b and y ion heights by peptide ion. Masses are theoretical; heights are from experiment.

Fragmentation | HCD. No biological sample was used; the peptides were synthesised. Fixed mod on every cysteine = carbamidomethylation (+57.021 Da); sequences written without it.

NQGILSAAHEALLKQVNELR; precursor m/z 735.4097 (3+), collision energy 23
pk 243.1088 41 (b2)
pk 300.1302 18 (b3)
pk 413.2143 18 (b4)
pk 526.2984 6 (b5)
pk 760.9308 6 (y13++)
pk 796.4493 12 (y14++)
pk 839.9654 35 (y15++)
pk 896.5074 76 (y16++)
pk 953.0494 12 (y17++)
pk 981.5602 100 (y18++)

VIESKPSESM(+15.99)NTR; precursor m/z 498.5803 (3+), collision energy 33
pk 175.1190 3 (y1)
pk 213.1598 19 (b2)
pk 276.1666 2 (y2)
pk 390.2096 4 (y3)
pk 469.2058 27 (y8++)
pk 533.2533 18 (y9++)
pk 537.2449 2 (y4)
pk 576.7693 16 (y10++)
pk 609.7872 5 (b11++)
pk 624.2770 11 (y5)
pk 641.2906 42 (y11++)
pk 697.8326 20 (y12++)
pk 753.3196 5 (y6)
pk 840.3516 11 (y7)
pk 937.4044 100 (y8)
pk 1065.4994 1 (y9)
pk 1152.5314 2 (y10)

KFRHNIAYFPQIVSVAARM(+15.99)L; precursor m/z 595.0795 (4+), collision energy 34
pk 132.1019 9 (y1)
pk 279.1373 2 (y2)
pk 338.6942 2 (y6++)
pk 398.7325 3 (b6++)
pk 425.5646 2 (b10+++)
pk 434.2510 6 (b7++)
pk 435.2384 4 (y3)
pk 468.2508 5 (b11+++)
pk 505.9455 1 (b12+++)
pk 506.2755 18 (y4)
pk 515.7827 27 (b8++)
pk 567.9790 2 (b14+++)
pk 569.3307 1 (b4)
pk 577.3126 42 (y5)
pk 589.3169 100 (b9++)
pk 637.8433 17 (b10++)
pk 676.3810 12 (y6)
pk 683.3736 1 (b5)
pk 701.8726 92 (b11++)
pk 749.4053 1 (b19+++)
pk 750.4053 4 (y19+++)
pk 758.4146 23 (b12++)
pk 763.4131 48 (y7)
pk 796.4576 2 (b6)
pk 807.9488 3 (b13++)
pk 851.4648 2 (b14++)
pk 862.4815 13 (y8)
pk 867.4948 3 (b7)
pk 975.5656 2 (y9)
pk 1030.5581 5 (b8)
pk 1177.6265 9 (b9)

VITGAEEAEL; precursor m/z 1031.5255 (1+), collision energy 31
pk 213.1598 77 (b2)
pk 314.2074 30 (b3)
pk 371.2289 34 (b4)
pk 442.2660 83 (b5)
pk 571.3086 96 (b6)
pk 700.3512 100 (b7)
pk 771.3883 74 (b8)
pk 819.3730 21 (y8)
pk 900.4309 30 (b9)

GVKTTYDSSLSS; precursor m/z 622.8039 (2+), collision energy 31
pk 106.0499 18 (y1)
pk 157.0972 8 (b2)
pk 193.0819 100 (y2)
pk 285.1921 5 (b3)
pk 306.1660 6 (y3)
pk 383.1925 11 (b7++)
pk 386.2398 8 (b4)
pk 393.1980 2 (y4)
pk 426.7085 3 (b8++)
pk 470.2245 2 (b9++)
pk 480.2300 2 (y5)
pk 487.2875 7 (b5)
pk 526.7666 2 (b10++)
pk 570.2826 12 (b11++)
pk 650.3508 11 (b6)
pk 765.3777 19 (b7)
pk 852.4098 9 (b8)
pk 939.4418 39 (b9)
pk 1052.5259 20 (b10)
pk 1088.5106 5 (y10)
pk 1139.5579 2 (b11)